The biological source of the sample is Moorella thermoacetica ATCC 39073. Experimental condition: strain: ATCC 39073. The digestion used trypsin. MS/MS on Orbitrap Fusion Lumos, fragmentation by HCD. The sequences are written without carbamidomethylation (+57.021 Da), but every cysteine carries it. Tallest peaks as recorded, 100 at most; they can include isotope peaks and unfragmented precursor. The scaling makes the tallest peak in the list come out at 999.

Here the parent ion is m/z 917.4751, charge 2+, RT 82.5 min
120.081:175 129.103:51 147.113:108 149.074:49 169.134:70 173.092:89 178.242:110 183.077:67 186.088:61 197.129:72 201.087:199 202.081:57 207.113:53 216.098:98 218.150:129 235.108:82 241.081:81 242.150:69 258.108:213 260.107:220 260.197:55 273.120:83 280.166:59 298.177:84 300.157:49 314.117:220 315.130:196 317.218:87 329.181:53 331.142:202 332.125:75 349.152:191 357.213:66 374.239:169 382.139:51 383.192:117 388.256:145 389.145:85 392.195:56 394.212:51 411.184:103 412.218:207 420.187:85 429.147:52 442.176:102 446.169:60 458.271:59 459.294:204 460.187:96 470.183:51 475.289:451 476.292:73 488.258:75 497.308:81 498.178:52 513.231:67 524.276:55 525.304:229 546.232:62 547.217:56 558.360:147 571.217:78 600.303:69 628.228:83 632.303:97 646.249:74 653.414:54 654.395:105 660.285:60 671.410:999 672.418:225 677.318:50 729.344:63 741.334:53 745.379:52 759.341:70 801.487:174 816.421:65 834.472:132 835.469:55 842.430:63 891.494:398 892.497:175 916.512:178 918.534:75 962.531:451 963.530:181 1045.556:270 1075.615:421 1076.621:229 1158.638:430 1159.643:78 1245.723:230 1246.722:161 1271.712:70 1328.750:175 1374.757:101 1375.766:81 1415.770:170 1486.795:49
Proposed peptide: EAMQEGILAGYPVTNIK
ID confidence: very high
Elemental formula: C81H132N20O26S | Cleavages seen: 14 of 16 | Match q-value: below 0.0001
Interpreted peaks: 129.103 y1-H2O, 147.113 y1, 169.134 int PV-CO, 173.092 a2, 183.077 b2-H2O, 197.129 int PV, 201.087 b2, 216.098 int TN, 242.150 int LAG, 258.108 int QE, 260.107 int MQ, 260.197 y2, 280.166 int PVT-H2O, 298.177 int PVT, 300.157 int EGI, 314.117 b3-H2O, 315.130 int QEG, 329.181 int TNI, 331.142 int AMQ, 332.125 b3, 357.213 y3-NH3, 374.239 y3, 412.218 int PVTN, 442.176 b4-H2O, 446.169 int MQEG, 460.187 b4, 475.289 y4, 476.292 y4 M+1, 525.304 int PVTNI, 571.217 b5-H2O, 646.249 b6, 671.410 y6, 672.418 y6 M+1, 759.341 b7, 834.472 y7, 835.469 y7 M+1, 891.494 y8, 892.497 y8 M+1, 962.531 y9, 963.530 y9 M+1, 1075.615 y10, 1076.621 y10 M+1, 1245.723 y12, 1246.722 y12 M+1, 1374.757 y13, 1375.766 y13 M+1